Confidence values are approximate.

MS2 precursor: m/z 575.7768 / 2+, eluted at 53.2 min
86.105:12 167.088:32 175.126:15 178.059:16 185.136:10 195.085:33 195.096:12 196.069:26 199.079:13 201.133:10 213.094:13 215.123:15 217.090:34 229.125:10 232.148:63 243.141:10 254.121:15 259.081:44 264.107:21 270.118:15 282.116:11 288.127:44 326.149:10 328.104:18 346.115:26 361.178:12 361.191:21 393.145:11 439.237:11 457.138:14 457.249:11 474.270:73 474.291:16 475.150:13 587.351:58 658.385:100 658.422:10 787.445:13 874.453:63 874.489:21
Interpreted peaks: 361.18 [y3], 457.25 [y4-NH3], 474.27 [y4], 475.15 [b4-H2O], 587.35 [y5], 658.39 [y6], 787.45 [y7], 874.45 [y8]
Candidate: EM[Oxidation]SEAILEGR
ID confidence: confident, 99%
Elemental formula: C46H79N13O19S
Precursor mass error: +4.7 ppm
Cleavages seen: 6 of 9
Taxon: Helicobacter pylori
Neutral mass: 1149.539 Da
Stretches of unproven order: E1-M2, E8-R10

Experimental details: Experimental condition: organism: Helicobacter pylori. The digesting enzyme was trypsin.